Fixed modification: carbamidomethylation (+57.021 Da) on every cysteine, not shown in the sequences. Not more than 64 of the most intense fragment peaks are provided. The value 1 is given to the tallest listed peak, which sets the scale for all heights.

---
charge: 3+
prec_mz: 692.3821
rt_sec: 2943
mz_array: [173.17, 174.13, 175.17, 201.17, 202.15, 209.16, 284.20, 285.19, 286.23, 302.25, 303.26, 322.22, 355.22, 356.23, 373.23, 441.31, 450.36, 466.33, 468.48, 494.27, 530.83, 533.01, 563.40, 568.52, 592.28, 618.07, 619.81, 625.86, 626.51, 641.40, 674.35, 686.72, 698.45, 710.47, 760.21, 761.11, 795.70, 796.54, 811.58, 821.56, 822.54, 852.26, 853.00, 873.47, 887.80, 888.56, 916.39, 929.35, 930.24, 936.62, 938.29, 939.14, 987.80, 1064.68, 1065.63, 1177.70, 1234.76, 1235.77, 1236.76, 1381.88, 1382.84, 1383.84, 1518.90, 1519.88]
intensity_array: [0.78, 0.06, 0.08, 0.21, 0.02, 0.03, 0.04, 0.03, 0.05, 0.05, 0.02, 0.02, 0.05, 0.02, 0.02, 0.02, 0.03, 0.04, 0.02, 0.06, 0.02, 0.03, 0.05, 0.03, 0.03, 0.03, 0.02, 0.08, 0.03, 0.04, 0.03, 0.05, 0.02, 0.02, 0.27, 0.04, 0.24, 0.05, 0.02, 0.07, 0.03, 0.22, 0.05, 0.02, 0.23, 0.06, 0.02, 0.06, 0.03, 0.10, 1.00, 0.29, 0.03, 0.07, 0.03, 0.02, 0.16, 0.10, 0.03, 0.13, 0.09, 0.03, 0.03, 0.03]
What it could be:
1. TVTALAHFGLKDEELFKR: 99%
PTMs: none; Calculated mass: 2074.1211 Da; Matched intensity: 77%; Bonds covered: 16 of 17; Protein's organism: Trypanosoma brucei; Order taken from the database: F16-K17
Peak identities: a2 at 173.17, y1 at 175.17, b2 at 201.17, b3-H2O at 284.20, y2-NH3 at 286.23, b3 at 302.25, b4-H2O at 355.22, b4 at 373.23, y3 at 450.36, y8++ at 533.01, y4 at 563.40, y10++ at 618.07, y16+++ at 625.86, y12++ at 760.21, y13++ at 795.70, y6 at 821.56, y6 M+1 at 822.54, y14++ at 852.26, y15++ at 887.80, y7 at 936.62, y16++ at 938.29, y17++ at 987.80, y8 at 1064.68, y8 M+1 at 1065.63, y9 at 1177.70, y10 at 1234.76, y10 M+1 at 1235.77, y11 at 1381.88, y11 M+1 at 1382.84, b13 at 1383.84, y12 at 1518.90, y12 M+1 at 1519.88

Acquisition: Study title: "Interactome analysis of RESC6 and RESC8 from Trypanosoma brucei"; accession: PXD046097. Taxon: Trypanosoma brucei. Sample conditions: strain: procyclic form 29-13; material: mitochondrial extract; extract: streptavidin pulldown of biotinylated proteins; genotype: RESC6-TurboID, RESC14 RNAi. The peptides come from proteins digested with trypsin. The fragmentation method was HCD, and the measurements were made on Orbitrap Fusion Lumos. The fragment scans are low resolution (about ±0.5 m/z).